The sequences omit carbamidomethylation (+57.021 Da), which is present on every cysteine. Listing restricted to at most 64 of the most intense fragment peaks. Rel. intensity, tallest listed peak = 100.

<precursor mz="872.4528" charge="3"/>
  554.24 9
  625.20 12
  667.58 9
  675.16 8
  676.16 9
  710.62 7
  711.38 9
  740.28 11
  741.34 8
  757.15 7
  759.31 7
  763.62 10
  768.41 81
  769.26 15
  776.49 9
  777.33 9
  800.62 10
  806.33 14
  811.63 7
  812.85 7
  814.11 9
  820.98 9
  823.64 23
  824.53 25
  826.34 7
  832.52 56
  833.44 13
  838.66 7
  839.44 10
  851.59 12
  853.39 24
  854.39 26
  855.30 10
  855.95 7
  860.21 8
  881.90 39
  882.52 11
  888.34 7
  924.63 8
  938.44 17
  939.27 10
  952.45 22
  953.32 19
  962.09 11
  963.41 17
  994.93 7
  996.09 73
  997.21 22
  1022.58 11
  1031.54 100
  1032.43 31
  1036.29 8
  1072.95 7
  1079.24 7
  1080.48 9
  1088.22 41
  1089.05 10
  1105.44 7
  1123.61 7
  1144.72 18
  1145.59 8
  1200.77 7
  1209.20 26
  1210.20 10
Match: VVELLADIVQN(deam)SSLEDSQIEKER 45%; or VVELLADIVQNSSLEDSQ(deam)IEKER 45%
The fragments leave the site open.
Fragment ions under the best match: b5 554.24, b6 625.20, y11++ 667.58, y12++ 710.62, b7 740.28, y13-H2O++ 759.31, y20+++ 763.62, y13++ 768.41, b15++ or y21+++ 806.33, y14++ 832.52, b8 853.39, y15++ 881.90, y16++ 938.44, b9 952.45, y17++ 996.09, y18++ 1031.54, b10 1080.48, y19++ 1088.22, y20++ 1144.72, y21++ 1209.20

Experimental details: Cleaved with trypsin. The fragments were produced by CID. MS2 resolution: low (0.5 m/z tolerance).